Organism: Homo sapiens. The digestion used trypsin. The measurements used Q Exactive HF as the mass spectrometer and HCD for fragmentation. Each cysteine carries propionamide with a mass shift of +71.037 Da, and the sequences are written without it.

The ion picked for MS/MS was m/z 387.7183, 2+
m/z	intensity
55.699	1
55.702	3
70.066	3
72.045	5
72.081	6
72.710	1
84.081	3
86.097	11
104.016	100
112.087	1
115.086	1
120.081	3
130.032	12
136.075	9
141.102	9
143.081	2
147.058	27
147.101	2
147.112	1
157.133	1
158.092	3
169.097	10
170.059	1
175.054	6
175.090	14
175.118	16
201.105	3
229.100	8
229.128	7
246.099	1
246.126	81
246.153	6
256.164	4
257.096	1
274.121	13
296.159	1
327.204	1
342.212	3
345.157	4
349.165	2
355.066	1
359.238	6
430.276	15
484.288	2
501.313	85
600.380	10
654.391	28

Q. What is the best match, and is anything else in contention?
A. CVAALAR
Assignment confidence: 99%
Competing matches: none found

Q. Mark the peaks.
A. 72.081 immonium V, 86.097 immonium L/I, 112.087 immonium R-NH3, 115.086 internal AA-CO, 143.081 internal AA, 147.058 a1, 158.092 y1-NH3, 175.118 y1, 229.128 y2-NH3, 246.126 a2, 246.153 y2, 256.164 internal AAL, 274.121 b2, 327.204 internal AALA, 342.212 y3-NH3, 345.157 b3, 359.238 y3, 430.276 y4, 484.288 y5-NH3, 501.313 y5, 600.380 y6

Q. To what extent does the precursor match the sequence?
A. Referenced to the computed m/z of 387.7182, the error is +0.3 ppm.

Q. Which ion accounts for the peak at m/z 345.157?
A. The signal at m/z 345.157 is annotated b3: the first 3 residues (CVA), charge 1+.